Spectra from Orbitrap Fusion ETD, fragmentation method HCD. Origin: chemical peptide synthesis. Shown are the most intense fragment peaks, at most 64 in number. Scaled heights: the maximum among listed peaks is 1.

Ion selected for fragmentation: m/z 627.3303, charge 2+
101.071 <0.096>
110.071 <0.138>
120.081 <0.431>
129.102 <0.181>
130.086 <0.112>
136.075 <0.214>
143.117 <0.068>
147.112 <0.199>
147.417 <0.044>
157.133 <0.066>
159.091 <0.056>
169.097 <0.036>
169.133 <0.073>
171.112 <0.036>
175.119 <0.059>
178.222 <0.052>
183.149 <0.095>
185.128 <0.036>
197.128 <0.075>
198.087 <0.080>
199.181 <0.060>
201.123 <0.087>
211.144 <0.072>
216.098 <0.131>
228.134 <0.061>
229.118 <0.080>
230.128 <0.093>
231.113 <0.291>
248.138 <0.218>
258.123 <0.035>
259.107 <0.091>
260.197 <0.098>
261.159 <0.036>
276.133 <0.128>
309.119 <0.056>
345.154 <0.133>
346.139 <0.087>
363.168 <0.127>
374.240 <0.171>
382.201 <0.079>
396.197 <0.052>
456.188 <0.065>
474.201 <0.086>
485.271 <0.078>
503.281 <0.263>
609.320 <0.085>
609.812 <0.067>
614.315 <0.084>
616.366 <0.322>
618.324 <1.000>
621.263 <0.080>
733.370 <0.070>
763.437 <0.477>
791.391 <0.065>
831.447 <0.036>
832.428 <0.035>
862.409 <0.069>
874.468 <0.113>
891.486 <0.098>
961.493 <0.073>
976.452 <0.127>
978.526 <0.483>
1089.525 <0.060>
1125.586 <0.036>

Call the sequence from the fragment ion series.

Neutral mass 1252.646 Da (precursor m/z 627.3303, 2+).

Take water plus a proton (19.018) as the start and read the y series from the C-terminus:
y1 147.112: +128.094 = K
y2 260.197: +113.085 = L/I
y3 374.240: +114.043 = N
y4 503.281: +129.041 = E
y5 616.366: +113.085 = L/I
y6 763.437: +147.071 = F
y7 891.486: +128.049 = Q
y8 978.526: +87.040 = S
y9 1125.586: +147.060 = F
Subtracting the last y ion from MH+: 128.07 = Q

The b series goes from the N-terminus, and its starting value is a proton (1.007):
b2 276.133: +275.126 = tentatively F + Q, or K + M(+15.99), order unknown
b3 363.168: +87.035 = S

This spectrum was matched to QFSQFLENLK, which has a computed mass of 1252.645 Da. The ladders do not distinguish L from I.

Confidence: confident
Labelled peaks:
| m/z | ion |
|---|---|
| 147.112 | y1 +K |
| 260.197 | y2 +L |
| 374.240 | y3 +N |
| 503.281 | y4 +E |
| 616.366 | y5 +L |
| 763.437 | y6 +F |
| 891.486 | y7 +Q |
| 978.526 | y8 +S |
| 1125.586 | y9 +F |
| 276.133 | b2 +QF |
| 363.168 | b3 +S |
| 129.102 | y1-H2O |
| 130.086 | y1-NH3 |
| 485.271 | y4-H2O |
| 874.468 | y7-NH3 |
| 961.493 | y8-NH3 |
| 258.123 | b2-H2O |
| 259.107 | b2-NH3 |
| 345.154 | b3-H2O |
| 346.139 | b3-NH3 |
| 474.201 | b4-NH3 |
| 621.263 | b5-NH3 |
| 733.370 | b6-H2O |
| 862.409 | b7-H2O |
| 976.452 | b8-H2O |
| 1089.525 | b9-H2O |
| 101.071 | a1 |
| 248.138 | a2 |
| 618.324 | prec-H2O²⁺ |
| 198.087 | int SQ-H2O |
| 216.098 | int SQ |
| 228.134 | int NL |
| 261.159 | int FL |
| 120.081 | F immonium |